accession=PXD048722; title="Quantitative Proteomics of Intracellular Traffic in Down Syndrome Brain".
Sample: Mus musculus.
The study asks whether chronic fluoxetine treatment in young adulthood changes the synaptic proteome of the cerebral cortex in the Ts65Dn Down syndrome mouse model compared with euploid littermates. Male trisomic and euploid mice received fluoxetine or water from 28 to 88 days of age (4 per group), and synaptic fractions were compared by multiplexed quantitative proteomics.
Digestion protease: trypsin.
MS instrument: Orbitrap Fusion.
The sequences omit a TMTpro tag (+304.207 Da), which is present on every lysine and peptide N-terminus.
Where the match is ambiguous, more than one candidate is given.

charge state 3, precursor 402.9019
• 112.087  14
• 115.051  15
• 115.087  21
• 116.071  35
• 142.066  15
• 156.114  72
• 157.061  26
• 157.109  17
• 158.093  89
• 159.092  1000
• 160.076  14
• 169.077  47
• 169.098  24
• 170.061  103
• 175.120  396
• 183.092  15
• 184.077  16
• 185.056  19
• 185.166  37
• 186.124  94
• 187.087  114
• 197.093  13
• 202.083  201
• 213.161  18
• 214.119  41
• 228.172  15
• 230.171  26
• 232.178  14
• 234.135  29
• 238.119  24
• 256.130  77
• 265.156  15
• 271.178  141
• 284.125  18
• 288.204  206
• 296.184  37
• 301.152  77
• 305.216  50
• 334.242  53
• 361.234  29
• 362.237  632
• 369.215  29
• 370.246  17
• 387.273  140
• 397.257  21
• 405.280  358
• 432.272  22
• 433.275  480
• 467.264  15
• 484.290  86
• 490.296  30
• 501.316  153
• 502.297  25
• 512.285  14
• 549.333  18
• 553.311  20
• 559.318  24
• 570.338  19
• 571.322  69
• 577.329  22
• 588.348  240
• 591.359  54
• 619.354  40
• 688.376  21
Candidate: GAWSNVLR [99%]
Modified residues: only the fixed ones
Monoisotopic mass: 1205.6841 Da
Mass error: -0.2 ppm
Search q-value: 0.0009
Peaks accounted for:
• 112.087  14 <immonium R-17>
• 115.051  15 <?>
• 115.087  21 <?>
• 116.071  35 <?>
• 142.066  15 <?>
• 156.114  72 <?>
• 157.061  26 <?>
• 157.109  17 <y1-18>
• 158.093  89 <y1-17>
• 159.092  1000 <immonium W>
• 160.076  14 <?>
• 169.077  47 <?>
• 169.098  24 <?>
• 170.061  103 <?>
• 175.120  396 <y1>
• 183.092  15 <?>
• 184.077  16 <?>
• 185.056  19 <?>
• 185.166  37 <internal-VL-28>
• 186.124  94 <internal-NV-28>
• 187.087  114 <?>
• 197.093  13 <?>
• 202.083  201 <internal-SN>
• 213.161  18 <internal-VL>
• 214.119  41 <internal-NV>
• 228.172  15 <?>
• 230.171  26 <?>
• 232.178  14 <?>
• 234.135  29 <?>
• 238.119  24 <?>
• 256.130  77 <?>
• 265.156  15 <?>
• 271.178  141 <y2-17>
• 284.125  18 <?>
• 288.204  206 <y2>
• 296.184  37 <?>
• 301.152  77 <internal-SNV>
• 305.216  50 <cleaved tag>
• 334.242  53 <a1>
• 361.234  29 <?>
• 362.237  632 <b1>
• 369.215  29 <?>
• 370.246  17 <y3-17>
• 387.273  140 <y3>
• 397.257  21 <?>
• 405.280  358 <a2>
• 432.272  22 <?>
• 433.275  480 <b2>
• 467.264  15 <?>
• 484.290  86 <y4-17>
• 490.296  30 <?>
• 501.316  153 <y4>
• 502.297  25 <?>
• 512.285  14 <?>
• 549.333  18 <?>
• 553.311  20 <?>
• 559.318  24 <?>
• 570.338  19 <y5-18>
• 571.322  69 <y5-17>
• 577.329  22 <?>
• 588.348  240 <y5>
• 591.359  54 <a3>
• 619.354  40 <b3>
• 688.376  21 <b4-18>